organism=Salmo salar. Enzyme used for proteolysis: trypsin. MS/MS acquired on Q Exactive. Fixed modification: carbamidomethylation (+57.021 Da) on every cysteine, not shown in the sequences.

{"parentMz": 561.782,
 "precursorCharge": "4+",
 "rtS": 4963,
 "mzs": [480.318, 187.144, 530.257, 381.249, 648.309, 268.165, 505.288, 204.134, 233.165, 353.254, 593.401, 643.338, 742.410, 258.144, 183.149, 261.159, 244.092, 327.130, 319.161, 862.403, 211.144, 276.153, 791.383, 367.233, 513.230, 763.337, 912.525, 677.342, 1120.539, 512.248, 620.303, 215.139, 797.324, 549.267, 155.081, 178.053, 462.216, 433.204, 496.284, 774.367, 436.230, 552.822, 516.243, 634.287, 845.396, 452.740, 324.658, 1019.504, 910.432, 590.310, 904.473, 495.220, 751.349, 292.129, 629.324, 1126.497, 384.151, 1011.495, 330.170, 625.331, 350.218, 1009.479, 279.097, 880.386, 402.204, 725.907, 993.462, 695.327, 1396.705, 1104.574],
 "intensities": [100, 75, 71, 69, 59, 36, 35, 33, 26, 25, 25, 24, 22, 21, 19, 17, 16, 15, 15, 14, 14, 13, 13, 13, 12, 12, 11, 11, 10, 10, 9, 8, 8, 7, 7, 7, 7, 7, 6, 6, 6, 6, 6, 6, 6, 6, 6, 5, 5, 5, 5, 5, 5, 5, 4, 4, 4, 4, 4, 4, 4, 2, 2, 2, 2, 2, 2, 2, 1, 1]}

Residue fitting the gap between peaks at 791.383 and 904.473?
Taking the difference yields 113.090, in agreement with leucine or isoleucine (L/I), residue mass 113.084.

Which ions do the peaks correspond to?
276.153: y2
462.216: y4
590.310: y5
677.342: y6
791.383: y7
904.473: y8
452.740: y8 2+
1019.504: y9
1120.539: y10
1396.705: y12
215.139: b2
330.170: b3
1011.495: b8
258.144: y2-H2O
774.367: y7-NH3
993.462: b8-H2O
187.144: a2

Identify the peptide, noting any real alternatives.
1) TIDQFKDYITDLNSKADEK: 0.99